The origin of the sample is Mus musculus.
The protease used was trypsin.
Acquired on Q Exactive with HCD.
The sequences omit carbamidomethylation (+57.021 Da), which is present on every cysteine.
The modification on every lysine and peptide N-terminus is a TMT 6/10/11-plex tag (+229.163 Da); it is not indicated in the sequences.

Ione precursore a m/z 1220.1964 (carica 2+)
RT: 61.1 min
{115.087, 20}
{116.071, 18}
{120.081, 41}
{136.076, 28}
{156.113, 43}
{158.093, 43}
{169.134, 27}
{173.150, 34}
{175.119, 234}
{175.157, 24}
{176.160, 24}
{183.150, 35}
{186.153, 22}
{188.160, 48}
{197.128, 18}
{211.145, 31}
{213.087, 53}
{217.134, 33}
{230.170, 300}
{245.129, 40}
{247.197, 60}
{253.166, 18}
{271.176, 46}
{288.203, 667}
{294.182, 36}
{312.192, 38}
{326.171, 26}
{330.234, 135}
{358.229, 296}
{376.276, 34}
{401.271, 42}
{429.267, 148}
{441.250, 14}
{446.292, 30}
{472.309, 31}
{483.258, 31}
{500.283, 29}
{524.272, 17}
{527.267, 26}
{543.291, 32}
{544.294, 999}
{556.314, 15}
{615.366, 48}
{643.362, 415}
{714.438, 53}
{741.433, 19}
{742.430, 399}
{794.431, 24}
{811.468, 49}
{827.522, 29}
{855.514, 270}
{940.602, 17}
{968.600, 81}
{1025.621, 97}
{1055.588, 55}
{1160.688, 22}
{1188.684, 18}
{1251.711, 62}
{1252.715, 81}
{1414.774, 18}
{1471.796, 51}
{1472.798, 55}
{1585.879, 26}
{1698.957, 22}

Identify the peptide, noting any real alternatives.
QADVVLLGYPVPFPLTPDIR
Confidence: 0.99

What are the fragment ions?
{"imm. F": 120.081, "imm. Y": 136.076, "y1-NH3": 158.093, "int. PV-CO": 169.134, "y1": 175.119, "int. PL-CO": 183.150, "int. PV": 197.128, "int. PL": 211.145, "int. PD": 213.087, "int. PF-CO": 217.134, "intact tag": 230.170, "int. PF": 245.129, "y2-NH3": 271.176, "y2": 288.203, "int. PVP": 294.182, "int. PLT": 312.192, "int. PDI": 326.171, "a1": 330.234, "b1": 358.229, "a2": 401.271, "b2": 429.267, "int. PVPF": 441.250, "y4-NH3": 483.258, "y4": 500.283, "int. PLTPD": 524.272, "b3-NH3": 527.267, "b3": 544.294, "int. PFPLT": 556.314, "a4": 615.366, "b4": 643.362, "a5": 714.438, "b5": 742.430, "y7": 811.468, "a6": 827.522, "b6": 855.514, "a7": 940.602, "b7": 968.600, "b8": 1025.621, "y9": 1055.588, "a9": 1160.688, "b9": 1188.684, "y11": 1251.711, "y11 13C": 1252.715, "y12": 1414.774, "y13": 1471.796, "y13 13C": 1472.798}

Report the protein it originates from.
Protein-glucosylgalactosylhydroxylysine glucosidase (Pgghg, Q8BP56), residues 498 to 517.